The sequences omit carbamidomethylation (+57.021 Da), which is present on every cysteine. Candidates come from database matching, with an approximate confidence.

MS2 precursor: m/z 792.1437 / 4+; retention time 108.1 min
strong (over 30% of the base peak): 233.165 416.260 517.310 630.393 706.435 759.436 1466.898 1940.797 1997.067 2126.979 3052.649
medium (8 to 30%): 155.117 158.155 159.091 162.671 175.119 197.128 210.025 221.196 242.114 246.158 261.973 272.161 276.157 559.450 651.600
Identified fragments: 175.119 = y1 +R, 246.158 = y2 +A, 416.260 = y4 +GL, 517.310 = y5 +T, 630.393 = y6 +L, 759.436 = y7 +E, 272.161 = LTG internal
ID: KDNVAGVTLPVFEHYQEGGDSYELTGLAR
Confidence in the match: 0.60
Alternatives: none found
Measured neutral mass: 3164.546 Da

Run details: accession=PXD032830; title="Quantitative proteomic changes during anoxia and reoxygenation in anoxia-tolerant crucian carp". The sample: organism: Carassius carassius. Enzyme: trypsin. Spectra from Q Exactive.